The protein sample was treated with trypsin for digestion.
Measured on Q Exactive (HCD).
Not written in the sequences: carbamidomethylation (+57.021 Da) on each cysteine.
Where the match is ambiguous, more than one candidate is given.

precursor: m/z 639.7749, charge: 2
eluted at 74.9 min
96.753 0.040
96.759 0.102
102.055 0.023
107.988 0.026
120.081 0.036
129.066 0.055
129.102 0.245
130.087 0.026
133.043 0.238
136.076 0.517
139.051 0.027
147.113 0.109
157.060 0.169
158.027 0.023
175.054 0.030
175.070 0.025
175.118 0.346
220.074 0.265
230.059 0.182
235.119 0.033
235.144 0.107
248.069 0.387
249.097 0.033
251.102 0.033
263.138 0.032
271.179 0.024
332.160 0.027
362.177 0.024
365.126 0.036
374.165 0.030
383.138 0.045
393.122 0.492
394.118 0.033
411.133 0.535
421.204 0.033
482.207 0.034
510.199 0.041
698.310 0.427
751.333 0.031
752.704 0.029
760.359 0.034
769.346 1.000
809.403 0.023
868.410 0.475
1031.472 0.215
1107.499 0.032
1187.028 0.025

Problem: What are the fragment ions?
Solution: y(7) 769.346, b(3) 411.133, imm Y 136.076, b(3)-18 393.122, y(8) 868.410, y(6) 698.310, b(2) 248.069, y(1) 175.118, a(2) 220.074, a(1) 133.043, y(9) 1031.472, b(2)-18 230.059, int YV-28 235.144, int AG 129.066, a(3) 383.138, b(4) 510.199, a(4) 482.207, int SY 251.102, int SYVA 421.204, int YV 263.138, y(7)-18 751.333, y(3)-17 374.165

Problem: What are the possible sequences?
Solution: CSYVAGSYTDR
Confidence: 99%

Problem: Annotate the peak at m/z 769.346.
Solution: The peak at m/z 769.346 belongs to y(7), i.e. the last 7 residues (AGSYTDR), charge 1+.